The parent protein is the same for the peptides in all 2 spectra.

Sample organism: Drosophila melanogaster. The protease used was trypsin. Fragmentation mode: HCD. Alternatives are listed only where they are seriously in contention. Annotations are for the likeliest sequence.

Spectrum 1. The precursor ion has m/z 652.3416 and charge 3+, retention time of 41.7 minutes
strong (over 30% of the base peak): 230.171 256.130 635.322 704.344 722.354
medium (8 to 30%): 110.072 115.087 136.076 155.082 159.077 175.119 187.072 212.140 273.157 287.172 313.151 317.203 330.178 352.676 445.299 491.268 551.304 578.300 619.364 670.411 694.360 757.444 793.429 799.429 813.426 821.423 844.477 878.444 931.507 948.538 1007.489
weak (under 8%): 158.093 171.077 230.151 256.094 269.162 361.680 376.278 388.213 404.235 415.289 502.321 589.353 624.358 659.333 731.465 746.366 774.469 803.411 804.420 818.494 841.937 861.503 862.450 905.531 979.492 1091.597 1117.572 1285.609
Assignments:
y2+ +PR[+0.9840]: 273.157
y3+ +G: 330.178
y5+ +SK[+229.1629]: 774.469
y6+ +S: 861.503
y7+ +S: 948.538
b1+ +[+229.1629]-S: 317.203
b2+ +S: 404.235
b3+ +S: 491.268
b4+ +S: 578.300
b5+ +G: 635.322
b6+ +S: 722.354
b7+ +V: 821.423
b8+ +G: 878.444
b9+ +E: 1007.489
b13++: 813.426
b14++ +G: 841.937
y1-H2O+: 158.093
y1-NH3+: 159.077
y2-NH3+: 256.130
y3-NH3+: 313.151
y4-NH3+: 670.411
y5-NH3+: 757.444
y6-NH3+: 844.477
y7-NH3+: 931.507
y9-NH3+: 1117.572
b6-H2O+: 704.344
b7-H2O+: 803.411
b13-H2O++: 804.420
a6+: 694.360
a7+: 793.429
a9+: 979.492
internal-GP: 155.082
internal-GE: 187.072
internal-K[+229.1629]G: 415.289
internal-SK[+229.1629]: 445.299
internal-SK[+229.1629]G: 502.321
internal-SSK[+229.1629]G: 589.353
internal-SSSK[+229.1629]: 619.364
whole tag: 230.171
Proposed sequence: [+229.1629]-SSSSGSVGESSSK[+229.1629]GPR[+0.9840] [90%]

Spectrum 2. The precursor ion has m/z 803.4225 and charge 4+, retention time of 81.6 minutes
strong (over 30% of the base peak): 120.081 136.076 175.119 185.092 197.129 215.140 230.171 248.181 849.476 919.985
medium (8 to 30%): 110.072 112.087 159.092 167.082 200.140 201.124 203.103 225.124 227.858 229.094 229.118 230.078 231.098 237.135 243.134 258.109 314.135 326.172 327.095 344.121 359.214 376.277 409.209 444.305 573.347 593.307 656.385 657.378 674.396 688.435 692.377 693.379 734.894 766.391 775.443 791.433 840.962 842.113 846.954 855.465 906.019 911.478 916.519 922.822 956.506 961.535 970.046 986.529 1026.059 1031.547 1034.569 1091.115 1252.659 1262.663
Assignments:
y1+ +R: 175.119
y3+ +LR: 444.305
y4+ +E: 573.347
y5+ +T: 674.396
y7+ +EI: 916.519
y12++: 849.476
y13++ +I: 906.019
y14++ +Q: 970.046
y15++ +E: 1034.569
y16++ +I: 1091.115
y19++ +DNN: 1262.663
y19+++: 842.113
y21+++ +EI: 922.822
y22+++ +T: 956.506
b2+ +EL: 243.134
y5-H2O+: 656.385
y8-NH3+: 986.529
y12-NH3++: 840.962
y14-NH3++: 961.535
y15-NH3++: 1026.059
b2-H2O+: 225.124
b3-H2O+: 326.172
a2+: 215.140
internal-TT-H2O: 185.092
internal-IS: 201.124
internal-TT: 203.103
internal-NN: 229.094
internal-ID: 229.118
internal-DN: 230.078
internal-TE: 231.098
internal-EQ: 258.109
internal-DNN: 344.121
imm R-NH3: 112.087
imm Y: 136.076
whole tag: 230.171
Proposed sequence: ELTTEIDNNIEQISSYK[+229.1629]SEITELRR [99%]

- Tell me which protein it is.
  Keratin, type I cytoskeletal 10 (KRT10, P13645, Homo sapiens).

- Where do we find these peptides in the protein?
  ELTTEIDNNIEQISSYKSEITELRR (346-370), SSSSGSVGESSSKGPR (568-583).

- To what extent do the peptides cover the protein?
  7%, that is 41 of 584 residues.